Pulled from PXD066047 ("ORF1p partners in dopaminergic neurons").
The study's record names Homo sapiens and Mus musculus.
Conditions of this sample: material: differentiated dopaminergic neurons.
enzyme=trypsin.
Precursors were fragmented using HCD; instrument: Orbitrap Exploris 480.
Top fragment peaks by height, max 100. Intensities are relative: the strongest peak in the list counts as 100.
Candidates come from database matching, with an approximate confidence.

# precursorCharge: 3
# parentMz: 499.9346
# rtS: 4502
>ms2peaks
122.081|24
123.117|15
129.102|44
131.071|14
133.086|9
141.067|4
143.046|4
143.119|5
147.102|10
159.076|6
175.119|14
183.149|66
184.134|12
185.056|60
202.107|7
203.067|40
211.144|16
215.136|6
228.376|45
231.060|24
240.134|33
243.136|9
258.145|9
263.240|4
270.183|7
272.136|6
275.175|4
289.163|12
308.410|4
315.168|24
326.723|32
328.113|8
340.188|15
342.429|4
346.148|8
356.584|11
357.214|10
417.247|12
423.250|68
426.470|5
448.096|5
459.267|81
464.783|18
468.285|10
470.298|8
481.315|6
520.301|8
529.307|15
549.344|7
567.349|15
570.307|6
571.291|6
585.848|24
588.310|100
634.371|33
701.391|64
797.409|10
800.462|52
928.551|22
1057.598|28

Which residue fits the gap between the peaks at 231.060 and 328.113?
A residue mass of 97.053, that of proline (P), matches the observed gap of 97.053.

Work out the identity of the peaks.
175.119 y1 | 183.149 internal PI-CO | 203.067 a2 | 211.144 internal PI | 231.060 b2 | 240.134 internal EK-H2O | 258.145 internal EK | 272.136 y2-NH3 | 289.163 y2 | 328.113 b3 | 340.188 internal PIE | 357.214 internal EKV | 423.250 y11^3 | 459.267 y4 | 464.783 y8^2 | 468.285 internal PIEK | 470.298 internal IEKV | 520.301 y9-H2O^2 | 529.307 y9^2 | 567.349 internal PIEKV | 570.307 y5-H2O | 571.291 y5-NH3 | 585.848 y10^2 | 588.310 y5 | 634.371 y11^2 | 701.391 y6 | 797.409 b7 | 800.462 y7 | 928.551 y8 | 1057.598 y9

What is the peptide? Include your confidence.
{"DDPIEKVIEGINR": "very high"}